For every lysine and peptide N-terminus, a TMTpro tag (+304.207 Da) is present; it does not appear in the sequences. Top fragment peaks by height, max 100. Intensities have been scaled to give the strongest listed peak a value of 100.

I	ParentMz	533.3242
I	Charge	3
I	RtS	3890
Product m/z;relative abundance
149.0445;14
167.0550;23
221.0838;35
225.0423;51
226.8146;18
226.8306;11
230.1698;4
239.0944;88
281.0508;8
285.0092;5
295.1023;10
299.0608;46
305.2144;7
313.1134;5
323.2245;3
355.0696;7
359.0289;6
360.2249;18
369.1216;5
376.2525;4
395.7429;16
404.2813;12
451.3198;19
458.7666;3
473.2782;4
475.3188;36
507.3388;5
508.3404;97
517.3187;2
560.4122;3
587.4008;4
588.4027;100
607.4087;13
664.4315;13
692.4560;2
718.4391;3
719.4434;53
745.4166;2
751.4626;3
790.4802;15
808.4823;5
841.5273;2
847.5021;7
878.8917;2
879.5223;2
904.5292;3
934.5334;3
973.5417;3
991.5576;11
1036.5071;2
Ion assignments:
b3	588.4027
y2	508.3404
b4	719.4434
b2	475.3188
y1	451.3198
y6-H2O++	395.7429
b5	790.4802
y4	664.4315
y3	607.4087
b1	404.2813
b8	991.5576
b6	847.5021
whole tag	305.2144
y6	808.4823
b8-H2O	973.5417
y5	751.4626
a3	560.4122
b7	934.5334
y7	879.5223
Peptide call: VAIMAGSGVGK
Chance of being right: 99%
Modifications: only the fixed ones
Formula: C58[13C]14H126N14[15N]4O19S
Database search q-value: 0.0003
From protein: Flagellum-specific ATP synthase (fliI, Q6MHY3)
Location: 165-175

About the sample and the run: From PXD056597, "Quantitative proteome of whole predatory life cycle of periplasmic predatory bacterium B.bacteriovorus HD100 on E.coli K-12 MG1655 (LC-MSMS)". The sample was sourced from Bdellovibrio bacteriovorus HD100. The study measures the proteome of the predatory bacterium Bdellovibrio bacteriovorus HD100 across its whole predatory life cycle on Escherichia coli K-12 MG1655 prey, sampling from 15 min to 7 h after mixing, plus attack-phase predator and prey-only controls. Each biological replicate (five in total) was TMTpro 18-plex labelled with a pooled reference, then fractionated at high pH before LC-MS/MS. Conditions of this sample: strain: HD100 and K-12 MG1655; material: cell pellet; genotype: wild type; medium: Ca/HEPES buffer. Protease used: trypsin. The instrument was Orbitrap Fusion Lumos.